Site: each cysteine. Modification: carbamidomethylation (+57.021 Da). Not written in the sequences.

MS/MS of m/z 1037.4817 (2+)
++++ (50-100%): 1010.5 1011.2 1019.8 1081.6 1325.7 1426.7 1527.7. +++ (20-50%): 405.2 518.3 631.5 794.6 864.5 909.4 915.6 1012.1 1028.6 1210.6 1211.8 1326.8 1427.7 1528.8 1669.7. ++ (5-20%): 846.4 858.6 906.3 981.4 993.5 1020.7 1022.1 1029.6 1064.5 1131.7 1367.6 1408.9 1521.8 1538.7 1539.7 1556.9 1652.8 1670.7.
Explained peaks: 405.2 y3 | 518.3 y4 | 631.5 y5 | 794.6 y6 | 846.4 b8-18 | 858.6 y15^2+ | 864.5 b8 | 909.4 y7 | 915.6 y16^2+ | 993.5 b9 or y8-17 | 1010.5 y8 | 1028.6 prec-18^2+ | 1064.5 b10 | 1081.6 y9 | 1210.6 y10 | 1211.8 y10 M+1 | 1325.7 y11 | 1326.8 y11 M+1 | 1426.7 y12 | 1427.7 y12 M+1 | 1527.7 y13 | 1528.8 y13 M+1 | 1538.7 b14-18 | 1652.8 b15-17 | 1669.7 b15 | 1670.7 b15 M+1
Proposed peptide: IMNSTTTDEATDYLLEEK, 99%
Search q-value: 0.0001; Taxon: Eubacterium limosum

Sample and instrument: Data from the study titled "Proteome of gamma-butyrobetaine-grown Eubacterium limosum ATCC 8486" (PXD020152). The specimen is from Eubacterium limosum. Recorded for this sample: strain: ATCC 8486; genome: CP019962.1; material: cells; treatment: gamma-butyrobetaine as growth substrate; dose: 50 mM; medium: defined anaerobic low salt medium. The proteins had been digested by trypsin. Note that the instrument was Orbitrap Fusion. MS2 resolution: low (0.5 m/z tolerance).